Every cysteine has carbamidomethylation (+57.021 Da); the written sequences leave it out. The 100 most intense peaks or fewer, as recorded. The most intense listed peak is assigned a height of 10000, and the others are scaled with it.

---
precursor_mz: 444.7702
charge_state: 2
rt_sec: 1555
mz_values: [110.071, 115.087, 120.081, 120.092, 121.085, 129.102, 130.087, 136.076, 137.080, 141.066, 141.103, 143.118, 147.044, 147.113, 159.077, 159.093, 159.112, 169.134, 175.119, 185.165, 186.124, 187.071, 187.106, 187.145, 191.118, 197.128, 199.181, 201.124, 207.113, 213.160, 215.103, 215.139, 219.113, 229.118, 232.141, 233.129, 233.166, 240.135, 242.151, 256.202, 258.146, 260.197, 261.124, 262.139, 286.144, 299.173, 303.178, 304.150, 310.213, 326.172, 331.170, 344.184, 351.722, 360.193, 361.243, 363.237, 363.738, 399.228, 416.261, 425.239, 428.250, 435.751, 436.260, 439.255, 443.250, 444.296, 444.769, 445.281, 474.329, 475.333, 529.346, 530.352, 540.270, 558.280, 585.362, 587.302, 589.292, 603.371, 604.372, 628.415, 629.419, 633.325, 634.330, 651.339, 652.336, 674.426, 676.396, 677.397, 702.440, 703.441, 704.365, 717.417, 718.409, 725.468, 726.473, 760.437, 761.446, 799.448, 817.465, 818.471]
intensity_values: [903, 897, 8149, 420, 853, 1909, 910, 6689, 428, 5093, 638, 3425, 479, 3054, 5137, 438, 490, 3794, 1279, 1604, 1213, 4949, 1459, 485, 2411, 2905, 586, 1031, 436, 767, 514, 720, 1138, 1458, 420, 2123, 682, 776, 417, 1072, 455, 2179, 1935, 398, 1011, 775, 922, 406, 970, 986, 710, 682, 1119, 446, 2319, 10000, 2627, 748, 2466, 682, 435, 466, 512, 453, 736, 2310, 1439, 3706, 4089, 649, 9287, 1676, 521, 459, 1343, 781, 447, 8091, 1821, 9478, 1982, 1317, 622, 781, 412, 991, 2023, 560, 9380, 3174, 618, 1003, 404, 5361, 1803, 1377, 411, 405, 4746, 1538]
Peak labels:
175.119	y(1)
303.178	y(2)
416.261	y(3)
529.346	y(4)
628.415	y(5)
725.468	y(6)
363.237	y(6)++
261.124	b(2)
360.193	b(3)
233.129	a(2)
436.260	p-NH3++
444.769	p++
310.213	int PVL
136.076	imm Y
137.080	imm Y isotope
363.738	y(6)++ isotope
530.352	y(4) isotope
629.419	y(5) isotope
726.473	y(6) isotope
Hits:
1. YPVLIQR (99%)
Chemical formula: C42H69N11O10 | Precursor error: +3.3 ppm | Matched intensity: 32% | Bonds covered: 6 of 6 | Measured neutral mass: 887.526 Da | Order not fixed by the main ion series: none
Further peaks fit a co-eluting peptide: ADVELTLK (2+, m/z 444.75): y(1) 147.113, b(2) 187.071, y(2) 260.197, y(3) 361.243, y(4) 474.329, y(5) 603.371, y(6) 702.440, y(7) 817.465

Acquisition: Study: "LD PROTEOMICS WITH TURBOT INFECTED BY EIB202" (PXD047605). The sample comes from Scophthalmus maximus. Sample conditions: material: liver lipid droplets; time: 48 hours post-injection; treatment: PBS injection (control). The proteins were cleaved with trypsin. MS/MS on Q Exactive HF, fragmentation by HCD.